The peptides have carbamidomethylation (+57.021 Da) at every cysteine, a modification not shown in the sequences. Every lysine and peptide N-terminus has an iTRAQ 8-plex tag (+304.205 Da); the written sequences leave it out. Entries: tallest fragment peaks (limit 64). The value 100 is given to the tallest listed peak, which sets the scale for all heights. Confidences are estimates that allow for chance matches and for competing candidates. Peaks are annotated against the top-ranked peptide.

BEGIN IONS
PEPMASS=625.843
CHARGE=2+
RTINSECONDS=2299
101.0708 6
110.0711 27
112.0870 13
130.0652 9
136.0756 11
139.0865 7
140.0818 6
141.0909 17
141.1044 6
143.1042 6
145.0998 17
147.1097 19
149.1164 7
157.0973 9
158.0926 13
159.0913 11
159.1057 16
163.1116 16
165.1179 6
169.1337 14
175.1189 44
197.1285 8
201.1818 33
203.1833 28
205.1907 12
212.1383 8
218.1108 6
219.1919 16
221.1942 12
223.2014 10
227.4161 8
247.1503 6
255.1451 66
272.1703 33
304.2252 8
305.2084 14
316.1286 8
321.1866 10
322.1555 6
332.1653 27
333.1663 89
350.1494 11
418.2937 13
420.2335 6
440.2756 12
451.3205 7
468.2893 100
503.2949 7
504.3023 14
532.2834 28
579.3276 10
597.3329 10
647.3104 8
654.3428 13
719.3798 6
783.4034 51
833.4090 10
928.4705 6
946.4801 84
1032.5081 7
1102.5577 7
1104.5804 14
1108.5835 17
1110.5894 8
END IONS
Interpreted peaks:
175.1189 → y1 +R
272.1703 → y2 +P
468.2893 → y4 +PV
597.3329 → y5 +E
654.3428 → b2 +YW
783.4034 → b3 +E
158.0926 → y1-NH3
255.1451 → y2-NH3
579.3276 → y5-H2O
440.2756 → a1
112.0870 → imm. R-NH3
136.0756 → imm. Y
159.0913 → imm. W
305.2084 → cleaved tag
Putative peptide: YWEPVPR
Conf.: 65%
Also possible: other, 35%

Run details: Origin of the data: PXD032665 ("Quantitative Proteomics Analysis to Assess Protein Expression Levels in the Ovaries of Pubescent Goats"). This one is from Capra hircus. Experimental condition: strain: Anhui white goat; material: ovary; itraq mix: prepubertal and pubertal ovaries. The peptides come from proteins digested with trypsin. Instrument = Q Exactive HF.